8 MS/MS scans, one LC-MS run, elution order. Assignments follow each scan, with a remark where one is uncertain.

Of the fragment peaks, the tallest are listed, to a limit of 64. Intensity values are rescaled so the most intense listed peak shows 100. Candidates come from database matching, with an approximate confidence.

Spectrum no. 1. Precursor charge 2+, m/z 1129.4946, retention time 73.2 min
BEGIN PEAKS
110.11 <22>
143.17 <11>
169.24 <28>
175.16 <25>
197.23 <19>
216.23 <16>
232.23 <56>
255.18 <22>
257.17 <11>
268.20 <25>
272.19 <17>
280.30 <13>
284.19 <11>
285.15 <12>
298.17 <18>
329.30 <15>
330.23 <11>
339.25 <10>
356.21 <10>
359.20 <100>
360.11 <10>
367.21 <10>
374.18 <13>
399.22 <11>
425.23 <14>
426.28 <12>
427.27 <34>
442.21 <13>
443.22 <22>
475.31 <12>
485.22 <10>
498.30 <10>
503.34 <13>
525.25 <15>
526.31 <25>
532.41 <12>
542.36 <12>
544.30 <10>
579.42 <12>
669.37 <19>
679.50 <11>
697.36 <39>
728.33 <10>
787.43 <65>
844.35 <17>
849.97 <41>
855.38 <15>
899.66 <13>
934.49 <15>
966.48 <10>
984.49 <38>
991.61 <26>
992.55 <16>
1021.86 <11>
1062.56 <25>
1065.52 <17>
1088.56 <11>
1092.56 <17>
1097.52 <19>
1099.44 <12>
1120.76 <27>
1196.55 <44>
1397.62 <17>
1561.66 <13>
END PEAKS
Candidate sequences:
#1 NTGTSVHFW[Dioxidation]PDESFFDSPR (0.90)
Chemical formula: C101H136N26O34
Intensity explained: 47%
Bonds covered: 13 of 18
Residues whose order the peaks leave open: N1-T2, G3-T4, S13-D16
Peak annotations:
BEGIN PEAKS
110.11 <22> immonium H
143.17 <11> ?
169.24 <28> ?
175.16 <25> y1
197.23 <19> ?
216.23 <16> b2
232.23 <56> ?
255.18 <22> b3-H2O or y2-NH3
257.17 <11> ?
268.20 <25> ?
272.19 <17> y2
280.30 <13> ?
284.19 <11> ?
285.15 <12> ?
298.17 <18> ?
329.30 <15> ?
330.23 <11> ?
339.25 <10> ?
356.21 <10> b4-H2O
359.20 <100> y3
360.11 <10> y3 isotope
367.21 <10> ?
374.18 <13> b4
399.22 <11> ?
425.23 <14> ?
426.28 <12> ?
427.27 <34> ?
442.21 <13> ?
443.22 <22> b5-H2O
475.31 <12> ?
485.22 <10> ?
498.30 <10> ?
503.34 <13> ?
525.25 <15> ?
526.31 <25> ?
532.41 <12> ?
542.36 <12> b6-H2O
544.30 <10> ?
579.42 <12> ?
669.37 <19> a7
679.50 <11> ?
697.36 <39> b7
728.33 <10> ?
787.43 <65> ?
844.35 <17> b8
849.97 <41> y13++
855.38 <15> y7
899.66 <13> y14++
934.49 <15> ?
966.48 <10> y8-H2O
984.49 <38> y8
991.61 <26> ?
992.55 <16> ?
1021.86 <11> ?
1062.56 <25> b9
1065.52 <17> ?
1088.56 <11> ?
1092.56 <17> ?
1097.52 <19> ?
1099.44 <12> y9
1120.76 <27> precursor-H2O++
1196.55 <44> y10
1397.62 <17> y11-NH3
1561.66 <13> y12
END PEAKS

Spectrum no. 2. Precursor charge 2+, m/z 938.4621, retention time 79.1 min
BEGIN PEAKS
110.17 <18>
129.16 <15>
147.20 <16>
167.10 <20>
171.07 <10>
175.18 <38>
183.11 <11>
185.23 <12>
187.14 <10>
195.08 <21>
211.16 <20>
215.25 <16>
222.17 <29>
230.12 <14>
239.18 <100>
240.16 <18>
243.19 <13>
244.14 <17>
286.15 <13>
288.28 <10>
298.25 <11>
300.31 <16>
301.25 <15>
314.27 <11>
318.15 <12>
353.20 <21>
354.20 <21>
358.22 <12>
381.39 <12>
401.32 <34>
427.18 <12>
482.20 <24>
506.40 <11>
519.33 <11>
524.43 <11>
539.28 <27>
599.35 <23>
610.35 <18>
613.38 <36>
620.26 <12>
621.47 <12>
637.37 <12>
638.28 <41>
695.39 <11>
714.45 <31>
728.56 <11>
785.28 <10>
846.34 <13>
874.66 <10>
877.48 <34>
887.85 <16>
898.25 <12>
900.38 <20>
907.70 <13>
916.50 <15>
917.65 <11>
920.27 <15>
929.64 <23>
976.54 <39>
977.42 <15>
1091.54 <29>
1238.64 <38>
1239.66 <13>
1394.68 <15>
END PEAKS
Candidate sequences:
#1 THN[Deamidated]QGVFDVYTPDILR (0.65)
#2 THNQ[Deamidated]GVFDVYTPDILR (0.30)
Peak annotations under the best match:
BEGIN PEAKS
110.17 <18> immonium H
129.16 <15> ?
147.20 <16> ?
167.10 <20> ?
171.07 <10> ?
175.18 <38> y1
183.11 <11> ?
185.23 <12> ?
187.14 <10> ?
195.08 <21> ?
211.16 <20> a2
215.25 <16> ?
222.17 <29> ?
230.12 <14> ?
239.18 <100> b2
240.16 <18> ?
243.19 <13> ?
244.14 <17> ?
286.15 <13> ?
288.28 <10> y2
298.25 <11> ?
300.31 <16> ?
301.25 <15> ?
314.27 <11> ?
318.15 <12> ?
353.20 <21> ?
354.20 <21> b3
358.22 <12> ?
381.39 <12> ?
401.32 <34> y3
427.18 <12> ?
482.20 <24> b4
506.40 <11> ?
519.33 <11> ?
524.43 <11> ?
539.28 <27> b5
599.35 <23> ?
610.35 <18> a6
613.38 <36> y5
620.26 <12> b6-H2O
621.47 <12> ?
637.37 <12> ?
638.28 <41> b6
695.39 <11> ?
714.45 <31> y6
728.56 <11> ?
785.28 <10> b7
846.34 <13> ?
874.66 <10> ?
877.48 <34> y7
887.85 <16> y15++
898.25 <12> ?
900.38 <20> b8
907.70 <13> ?
916.50 <15> ?
917.65 <11> ?
920.27 <15> ?
929.64 <23> precursor-H2O++
976.54 <39> y8
977.42 <15> y8 isotope
1091.54 <29> y9
1238.64 <38> y10
1239.66 <13> y10 isotope
1394.68 <15> y12
END PEAKS

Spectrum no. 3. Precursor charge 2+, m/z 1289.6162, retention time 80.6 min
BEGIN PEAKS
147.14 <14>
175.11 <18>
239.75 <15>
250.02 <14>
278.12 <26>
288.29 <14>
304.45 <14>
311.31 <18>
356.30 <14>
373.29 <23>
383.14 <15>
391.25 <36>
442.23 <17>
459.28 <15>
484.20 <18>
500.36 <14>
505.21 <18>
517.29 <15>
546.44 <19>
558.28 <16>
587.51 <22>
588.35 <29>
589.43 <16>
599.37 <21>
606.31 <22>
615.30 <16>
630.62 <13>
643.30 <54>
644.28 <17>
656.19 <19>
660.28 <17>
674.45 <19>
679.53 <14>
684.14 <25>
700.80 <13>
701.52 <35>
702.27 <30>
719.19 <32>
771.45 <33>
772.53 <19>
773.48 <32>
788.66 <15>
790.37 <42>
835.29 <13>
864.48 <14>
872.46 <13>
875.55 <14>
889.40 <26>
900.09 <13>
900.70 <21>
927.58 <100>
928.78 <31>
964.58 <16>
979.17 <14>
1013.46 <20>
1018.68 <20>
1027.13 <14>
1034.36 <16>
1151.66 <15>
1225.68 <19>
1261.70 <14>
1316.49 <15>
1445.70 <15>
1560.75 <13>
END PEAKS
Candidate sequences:
#1 NYINTIAVEDEPEYPGNLELER (0.99)
Chemical formula: C113H172N28O41
Intensity explained: 45%
Bonds covered: 14 of 21
Cleavage: one end was not made by the enzyme
Residues whose order the peaks leave open: N1-Y2, P12-Y14, P15-G16, N17-L18, E19-E21
Peak annotations:
BEGIN PEAKS
147.14 <14> ?
175.11 <18> y1
239.75 <15> ?
250.02 <14> a2
278.12 <26> b2
288.29 <14> ?
304.45 <14> ?
311.31 <18> ?
356.30 <14> ?
373.29 <23> b3-H2O
383.14 <15> ?
391.25 <36> b3
442.23 <17> ?
459.28 <15> ?
484.20 <18> ?
500.36 <14> ?
505.21 <18> b4
517.29 <15> ?
546.44 <19> y4
558.28 <16> ?
587.51 <22> ?
588.35 <29> b5-H2O
589.43 <16> ?
599.37 <21> ?
606.31 <22> b5
615.30 <16> ?
630.62 <13> ?
643.30 <54> ?
644.28 <17> ?
656.19 <19> ?
660.28 <17> ?
674.45 <19> ?
679.53 <14> ?
684.14 <25> ?
700.80 <13> ?
701.52 <35> b6-H2O
702.27 <30> b6-NH3
719.19 <32> b6
771.45 <33> ?
772.53 <19> ?
773.48 <32> y6
788.66 <15> ?
790.37 <42> b7
835.29 <13> ?
864.48 <14> ?
872.46 <13> b8-NH3
875.55 <14> ?
889.40 <26> b8
900.09 <13> ?
900.70 <21> ?
927.58 <100> y8
928.78 <31> y8 isotope
964.58 <16> ?
979.17 <14> ?
1013.46 <20> ?
1018.68 <20> b9
1027.13 <14> ?
1034.36 <16> ?
1151.66 <15> ?
1225.68 <19> ?
1261.70 <14> ?
1316.49 <15> y11
1445.70 <15> y12
1560.75 <13> y13
END PEAKS

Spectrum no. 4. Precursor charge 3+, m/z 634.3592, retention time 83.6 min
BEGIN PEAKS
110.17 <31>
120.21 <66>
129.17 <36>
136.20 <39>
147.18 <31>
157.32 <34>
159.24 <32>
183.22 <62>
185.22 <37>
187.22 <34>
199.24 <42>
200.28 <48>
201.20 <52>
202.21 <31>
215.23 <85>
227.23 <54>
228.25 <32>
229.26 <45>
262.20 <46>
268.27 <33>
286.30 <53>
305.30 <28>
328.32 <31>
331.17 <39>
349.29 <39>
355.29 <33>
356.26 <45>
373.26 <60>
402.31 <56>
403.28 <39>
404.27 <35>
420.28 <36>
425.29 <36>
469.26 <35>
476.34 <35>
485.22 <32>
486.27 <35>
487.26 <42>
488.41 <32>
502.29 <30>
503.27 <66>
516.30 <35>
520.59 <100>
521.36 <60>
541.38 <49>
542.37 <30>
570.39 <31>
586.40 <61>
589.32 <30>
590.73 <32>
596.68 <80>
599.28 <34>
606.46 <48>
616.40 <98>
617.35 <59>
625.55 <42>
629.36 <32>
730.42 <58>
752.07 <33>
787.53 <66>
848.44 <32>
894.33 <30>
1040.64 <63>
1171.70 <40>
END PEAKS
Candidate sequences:
#1 LDVALW[Dioxidation]PLLSHQLHVK (0.40)
Peak annotations:
BEGIN PEAKS
110.17 <31> immonium H
120.21 <66> ?
129.17 <36> ?
136.20 <39> ?
147.18 <31> y1
157.32 <34> ?
159.24 <32> ?
183.22 <62> ?
185.22 <37> ?
187.22 <34> ?
199.24 <42> ?
200.28 <48> ?
201.20 <52> a2
202.21 <31> ?
215.23 <85> ?
227.23 <54> ?
228.25 <32> ?
229.26 <45> b2
262.20 <46> ?
268.27 <33> ?
286.30 <53> ?
305.30 <28> ?
328.32 <31> b3
331.17 <39> ?
349.29 <39> ?
355.29 <33> ?
356.26 <45> ?
373.26 <60> ?
402.31 <56> ?
403.28 <39> ?
404.27 <35> ?
420.28 <36> ?
425.29 <36> ?
469.26 <35> ?
476.34 <35> ?
485.22 <32> ?
486.27 <35> ?
487.26 <42> ?
488.41 <32> ?
502.29 <30> ?
503.27 <66> ?
516.30 <35> ?
520.59 <100> ?
521.36 <60> ?
541.38 <49> ?
542.37 <30> ?
570.39 <31> ?
586.40 <61> y10++
589.32 <30> ?
590.73 <32> ?
596.68 <80> ?
599.28 <34> ?
606.46 <48> ?
616.40 <98> ?
617.35 <59> ?
625.55 <42> ?
629.36 <32> ?
730.42 <58> b6
752.07 <33> y12++
787.53 <66> y13++
848.44 <32> y7
894.33 <30> ?
1040.64 <63> ?
1171.70 <40> y10
END PEAKS

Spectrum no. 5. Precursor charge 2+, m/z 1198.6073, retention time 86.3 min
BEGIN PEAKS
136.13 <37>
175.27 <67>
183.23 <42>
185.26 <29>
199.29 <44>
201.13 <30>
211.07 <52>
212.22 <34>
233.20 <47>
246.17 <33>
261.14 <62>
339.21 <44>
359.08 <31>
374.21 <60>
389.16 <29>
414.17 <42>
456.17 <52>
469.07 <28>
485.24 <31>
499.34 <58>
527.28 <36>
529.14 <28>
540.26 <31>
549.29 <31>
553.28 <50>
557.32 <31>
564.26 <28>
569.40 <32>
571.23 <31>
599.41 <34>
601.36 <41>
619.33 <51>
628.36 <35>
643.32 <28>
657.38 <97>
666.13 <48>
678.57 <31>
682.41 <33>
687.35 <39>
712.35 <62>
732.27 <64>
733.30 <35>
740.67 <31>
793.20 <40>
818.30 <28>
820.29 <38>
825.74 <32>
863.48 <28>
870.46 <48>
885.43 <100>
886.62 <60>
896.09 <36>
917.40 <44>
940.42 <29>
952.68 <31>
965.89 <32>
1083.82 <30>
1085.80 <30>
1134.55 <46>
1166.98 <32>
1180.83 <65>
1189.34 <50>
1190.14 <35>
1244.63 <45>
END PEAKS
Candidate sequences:
#1 DIQGLEHFDKVIDIDQSPIGR at M+1 (0.25)
#2 DIQGLEHFDKVIDIDQ[Deamidated]SPIGR (0.05)
Peak annotations under the best match:
BEGIN PEAKS
136.13 <37> ?
175.27 <67> y1
183.23 <42> ?
185.26 <29> ?
199.29 <44> ?
201.13 <30> a2
211.07 <52> b2-H2O
212.22 <34> ?
233.20 <47> ?
246.17 <33> ?
261.14 <62> ?
339.21 <44> b3-H2O
359.08 <31> ?
374.21 <60> ?
389.16 <29> ?
414.17 <42> b4
456.17 <52> ?
469.07 <28> ?
485.24 <31> ?
499.34 <58> ?
527.28 <36> b5
529.14 <28> y5
540.26 <31> ?
549.29 <31> ?
553.28 <50> ?
557.32 <31> y10++
564.26 <28> ?
569.40 <32> ?
571.23 <31> ?
599.41 <34> ?
601.36 <41> ?
619.33 <51> ?
628.36 <35> ?
643.32 <28> ?
657.38 <97> y6
666.13 <48> ?
678.57 <31> ?
682.41 <33> ?
687.35 <39> ?
712.35 <62> ?
732.27 <64> ?
733.30 <35> ?
740.67 <31> ?
793.20 <40> ?
818.30 <28> ?
820.29 <38> ?
825.74 <32> ?
863.48 <28> ?
870.46 <48> ?
885.43 <100> y8
886.62 <60> y8 isotope
896.09 <36> ?
917.40 <44> ?
940.42 <29> b8
952.68 <31> ?
965.89 <32> ?
1083.82 <30> ?
1085.80 <30> ?
1134.55 <46> ?
1166.98 <32> ?
1180.83 <65> ?
1189.34 <50> precursor-H2O++
1190.14 <35> ?
1244.63 <45> ?
END PEAKS

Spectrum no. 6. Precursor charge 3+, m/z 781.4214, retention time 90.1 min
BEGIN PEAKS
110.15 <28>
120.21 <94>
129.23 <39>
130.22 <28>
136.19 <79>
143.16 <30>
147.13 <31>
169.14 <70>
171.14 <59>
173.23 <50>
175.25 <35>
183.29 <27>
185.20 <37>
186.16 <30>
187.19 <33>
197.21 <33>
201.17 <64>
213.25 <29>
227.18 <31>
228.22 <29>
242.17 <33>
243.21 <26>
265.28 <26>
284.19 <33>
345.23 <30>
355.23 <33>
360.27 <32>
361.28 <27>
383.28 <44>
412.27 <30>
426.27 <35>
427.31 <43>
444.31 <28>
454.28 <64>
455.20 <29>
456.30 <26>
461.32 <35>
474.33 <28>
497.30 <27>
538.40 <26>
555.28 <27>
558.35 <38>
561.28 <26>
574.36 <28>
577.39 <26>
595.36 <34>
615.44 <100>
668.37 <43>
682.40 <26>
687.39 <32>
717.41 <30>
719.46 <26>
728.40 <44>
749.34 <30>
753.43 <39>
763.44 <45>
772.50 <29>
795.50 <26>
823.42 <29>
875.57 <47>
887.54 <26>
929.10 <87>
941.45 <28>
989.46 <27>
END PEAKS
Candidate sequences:
#1 [Acetyl]-AGLSDPNRPIGSFLFLGPTGVGK (0.85)
Chemical formula: C107H168N28O31
Intensity explained: 35%
Bonds covered: 13 of 22
Residues whose order the peaks leave open: A1-G2, S4-D5, P6-N7, P9-G11, S12-L14, G20-G22
Peak annotations:
BEGIN PEAKS
110.15 <28> ?
120.21 <94> immonium F
129.23 <39> ?
130.22 <28> ?
136.19 <79> ?
143.16 <30> a2
147.13 <31> y1
169.14 <70> ?
171.14 <59> b2
173.23 <50> ?
175.25 <35> ?
183.29 <27> ?
185.20 <37> ?
186.16 <30> ?
187.19 <33> ?
197.21 <33> ?
201.17 <64> ?
213.25 <29> ?
227.18 <31> ?
228.22 <29> ?
242.17 <33> ?
243.21 <26> ?
265.28 <26> ?
284.19 <33> b3
345.23 <30> ?
355.23 <33> ?
360.27 <32> y4
361.28 <27> ?
383.28 <44> ?
412.27 <30> ?
426.27 <35> ?
427.31 <43> b8++
444.31 <28> y5-NH3
454.28 <64> ?
455.20 <29> ?
456.30 <26> ?
461.32 <35> y5
474.33 <28> ?
497.30 <27> ?
538.40 <26> ?
555.28 <27> a6
558.35 <38> y6
561.28 <26> b11++
574.36 <28> ?
577.39 <26> ?
595.36 <34> ?
615.44 <100> y7
668.37 <43> ?
682.40 <26> ?
687.39 <32> y20+++
717.41 <30> ?
719.46 <26> ?
728.40 <44> y8
749.34 <30> ?
753.43 <39> ?
763.44 <45> ?
772.50 <29> ?
795.50 <26> ?
823.42 <29> y16++
875.57 <47> y9
887.54 <26> ?
929.10 <87> y18++
941.45 <28> b18++
989.46 <27> ?
END PEAKS

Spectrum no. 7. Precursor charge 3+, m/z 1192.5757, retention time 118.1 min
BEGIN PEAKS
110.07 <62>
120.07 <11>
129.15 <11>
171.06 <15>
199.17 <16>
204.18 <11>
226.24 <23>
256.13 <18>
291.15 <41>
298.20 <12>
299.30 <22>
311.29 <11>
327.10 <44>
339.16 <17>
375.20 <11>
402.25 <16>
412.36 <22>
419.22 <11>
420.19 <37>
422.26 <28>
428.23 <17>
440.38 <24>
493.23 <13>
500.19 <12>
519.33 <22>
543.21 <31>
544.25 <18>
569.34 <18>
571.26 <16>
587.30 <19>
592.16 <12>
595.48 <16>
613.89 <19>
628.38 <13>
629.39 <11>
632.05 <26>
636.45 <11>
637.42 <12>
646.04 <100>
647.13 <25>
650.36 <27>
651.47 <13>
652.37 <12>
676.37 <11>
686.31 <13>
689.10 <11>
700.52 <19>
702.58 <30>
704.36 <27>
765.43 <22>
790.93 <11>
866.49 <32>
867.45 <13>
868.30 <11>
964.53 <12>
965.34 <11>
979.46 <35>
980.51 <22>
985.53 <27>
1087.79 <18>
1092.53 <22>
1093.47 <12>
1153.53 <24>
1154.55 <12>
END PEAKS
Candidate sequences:
#1 TPGAIMLGGGNPAHIPAMQDYFQ[Deamidated]TLLTEMVESGK (0.50)
#2 TPGAIMLGGGN[Deamidated]PAHIPAMQDYFQTLLTEMVESGK (0.25)
#3 TPGAIMLGGGNPAHIPAMQ[Deamidated]DYFQTLLTEMVESGK (0.15)
Peak annotations under the best match:
BEGIN PEAKS
110.07 <62> immonium H
120.07 <11> immonium F
129.15 <11> y1-H2O
171.06 <15> a2
199.17 <16> b2
204.18 <11> y2
226.24 <23> ?
256.13 <18> b3
291.15 <41> y3
298.20 <12> ?
299.30 <22> ?
311.29 <11> ?
327.10 <44> b4
339.16 <17> ?
375.20 <11> ?
402.25 <16> y4-H2O
412.36 <22> ?
419.22 <11> ?
420.19 <37> y4
422.26 <28> b5-H2O
428.23 <17> ?
440.38 <24> ?
493.23 <13> ?
500.19 <12> ?
519.33 <22> y5
543.21 <31> ?
544.25 <18> ?
569.34 <18> ?
571.26 <16> b6
587.30 <19> ?
592.16 <12> ?
595.48 <16> ?
613.89 <19> ?
628.38 <13> ?
629.39 <11> ?
632.05 <26> ?
636.45 <11> ?
637.42 <12> ?
646.04 <100> ?
647.13 <25> ?
650.36 <27> y6
651.47 <13> y6 isotope
652.37 <12> ?
676.37 <11> ?
686.31 <13> ?
689.10 <11> ?
700.52 <19> ?
702.58 <30> ?
704.36 <27> ?
765.43 <22> ?
790.93 <11> ?
866.49 <32> ?
867.45 <13> ?
868.30 <11> ?
964.53 <12> ?
965.34 <11> ?
979.46 <35> ?
980.51 <22> ?
985.53 <27> ?
1087.79 <18> ?
1092.53 <22> ?
1093.47 <12> ?
1153.53 <24> ?
1154.55 <12> ?
END PEAKS

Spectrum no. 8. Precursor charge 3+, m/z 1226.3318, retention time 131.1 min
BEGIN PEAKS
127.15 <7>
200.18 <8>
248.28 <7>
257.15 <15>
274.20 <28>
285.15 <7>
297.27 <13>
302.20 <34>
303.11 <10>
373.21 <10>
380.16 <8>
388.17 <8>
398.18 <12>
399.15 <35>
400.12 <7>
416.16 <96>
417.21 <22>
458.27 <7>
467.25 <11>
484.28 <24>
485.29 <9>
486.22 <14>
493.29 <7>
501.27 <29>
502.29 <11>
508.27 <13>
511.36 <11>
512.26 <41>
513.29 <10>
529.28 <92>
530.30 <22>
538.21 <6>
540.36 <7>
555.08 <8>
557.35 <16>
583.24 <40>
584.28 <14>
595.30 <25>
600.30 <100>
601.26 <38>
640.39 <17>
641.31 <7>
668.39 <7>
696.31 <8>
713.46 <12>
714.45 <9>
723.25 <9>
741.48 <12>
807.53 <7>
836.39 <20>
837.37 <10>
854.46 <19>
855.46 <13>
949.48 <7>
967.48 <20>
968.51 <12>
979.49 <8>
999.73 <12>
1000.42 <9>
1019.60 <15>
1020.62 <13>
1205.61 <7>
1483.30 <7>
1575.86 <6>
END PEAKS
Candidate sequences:
#1 [Delta:H(2)C(2)]-QFNIALPAQTLETLIPHVQVTSTEPDLVSFLTK (0.40)
Peak annotations:
BEGIN PEAKS
127.15 <7> a1
200.18 <8> ?
248.28 <7> y2
257.15 <15> ?
274.20 <28> a2
285.15 <7> b2-NH3
297.27 <13> ?
302.20 <34> b2
303.11 <10> ?
373.21 <10> ?
380.16 <8> ?
388.17 <8> a3
398.18 <12> b3-H2O
399.15 <35> b3-NH3
400.12 <7> b3-NH3 isotope
416.16 <96> b3
417.21 <22> b3 isotope
458.27 <7> ?
467.25 <11> ?
484.28 <24> ?
485.29 <9> ?
486.22 <14> ?
493.29 <7> ?
501.27 <29> a4
502.29 <11> ?
508.27 <13> y4
511.36 <11> b4-H2O
512.26 <41> b4-NH3
513.29 <10> b4-NH3 isotope
529.28 <92> b4
530.30 <22> b4 isotope
538.21 <6> ?
540.36 <7> ?
555.08 <8> ?
557.35 <16> ?
583.24 <40> b5-NH3
584.28 <14> b5-NH3 isotope
595.30 <25> y5
600.30 <100> b5
601.26 <38> b5 isotope
640.39 <17> ?
641.31 <7> ?
668.39 <7> ?
696.31 <8> b6-NH3
713.46 <12> b6
714.45 <9> ?
723.25 <9> ?
741.48 <12> ?
807.53 <7> y7
836.39 <20> ?
837.37 <10> ?
854.46 <19> ?
855.46 <13> ?
949.48 <7> ?
967.48 <20> ?
968.51 <12> ?
979.49 <8> ?
999.73 <12> y18++
1000.42 <9> ?
1019.60 <15> y9
1020.62 <13> ?
1205.61 <7> ?
1483.30 <7> ?
1575.86 <6> ?
END PEAKS

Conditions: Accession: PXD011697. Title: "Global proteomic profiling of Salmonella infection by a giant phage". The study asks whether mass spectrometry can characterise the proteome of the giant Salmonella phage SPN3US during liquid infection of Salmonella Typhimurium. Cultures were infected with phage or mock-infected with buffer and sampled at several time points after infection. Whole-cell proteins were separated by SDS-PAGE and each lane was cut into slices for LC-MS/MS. The sample: organism: Salmonella enterica serovar Typhimurium; material: cells; medium: M9CA medium with glucose. The proteins underwent trypsin digestion. MS used: Orbitrap Fusion Lumos. Expect fragment mass errors of up to 0.5 m/z.